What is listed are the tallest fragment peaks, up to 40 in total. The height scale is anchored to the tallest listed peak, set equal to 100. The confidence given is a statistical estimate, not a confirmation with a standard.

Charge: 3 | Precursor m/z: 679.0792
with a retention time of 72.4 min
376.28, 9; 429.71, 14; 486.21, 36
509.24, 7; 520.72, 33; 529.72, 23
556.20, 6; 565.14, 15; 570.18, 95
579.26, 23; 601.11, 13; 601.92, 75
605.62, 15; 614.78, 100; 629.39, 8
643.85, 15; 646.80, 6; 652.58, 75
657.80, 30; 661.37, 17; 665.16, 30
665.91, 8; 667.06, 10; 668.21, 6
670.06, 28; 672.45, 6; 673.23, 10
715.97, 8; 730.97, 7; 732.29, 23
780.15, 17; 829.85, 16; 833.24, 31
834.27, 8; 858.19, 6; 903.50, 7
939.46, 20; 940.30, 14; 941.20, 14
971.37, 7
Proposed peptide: (tmt)-FVEIDLK(tmt)PVC(cam)K(tmt)
Estimated probability: 98%
Modified residues: a TMT 6/10/11-plex tag on the N-terminus, a TMT 6/10/11-plex tag on K7, carbamidomethylation on C10 and a TMT 6/10/11-plex tag on K11; Error: +0.1 ppm; Matched intensity: 32%; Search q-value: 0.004; Precursor neutral mass: 2034.216 Da; Residues the ladder does not order: I4-D5, L6-K7, P8-C10
Ions assigned: y1 376.28, y9+++ 520.72, y6++ 601.92, b7++ 652.58, parent-H2O+++ 673.23, y8++ 715.97, y4 732.29, y10++ 829.85, b5 833.24, b5 isotope 834.27

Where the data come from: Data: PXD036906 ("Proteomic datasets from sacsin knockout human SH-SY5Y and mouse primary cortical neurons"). Origin (species): Mus musculus. Peptides were generated by digestion with trypsin. Fragmentation technique: CID. Low-resolution MS/MS; allow 0.5 m/z on fragment masses.